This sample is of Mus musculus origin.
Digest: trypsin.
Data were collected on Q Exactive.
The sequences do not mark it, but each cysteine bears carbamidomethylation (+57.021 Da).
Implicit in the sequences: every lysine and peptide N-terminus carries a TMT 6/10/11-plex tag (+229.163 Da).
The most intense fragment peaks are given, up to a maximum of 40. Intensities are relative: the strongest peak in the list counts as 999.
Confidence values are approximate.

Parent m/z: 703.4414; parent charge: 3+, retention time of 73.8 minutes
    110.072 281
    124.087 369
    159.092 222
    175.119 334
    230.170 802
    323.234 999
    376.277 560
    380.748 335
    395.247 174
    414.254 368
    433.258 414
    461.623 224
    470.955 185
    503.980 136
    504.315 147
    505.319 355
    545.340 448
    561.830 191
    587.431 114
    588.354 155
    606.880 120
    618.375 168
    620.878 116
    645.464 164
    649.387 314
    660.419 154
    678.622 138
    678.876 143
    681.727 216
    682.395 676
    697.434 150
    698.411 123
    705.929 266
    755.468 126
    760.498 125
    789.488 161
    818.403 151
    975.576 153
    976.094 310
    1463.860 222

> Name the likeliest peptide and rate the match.
KSDGIYIIN(+0.98)LKR (confident, 99%)

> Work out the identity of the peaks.
175.12  y1
230.17  cleaved tag
323.23  y3++
380.75  y4++
395.25  b3++
561.83  b6++
587.43  b1
618.38  b7++
645.46  y3
660.42  y9++
697.43  precursor-H2O+++
760.50  y4
789.49  b3
1463.86  b9

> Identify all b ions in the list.
b1, b3, b6, b7 and b9.

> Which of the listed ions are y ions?
y1, y3, y4 and y9.

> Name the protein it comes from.
Small ribosomal subunit protein uS2 (Rpsa, P14206), residues 42 to 53.

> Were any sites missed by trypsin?
Missed cleavage count: 2; located after K1 and K11.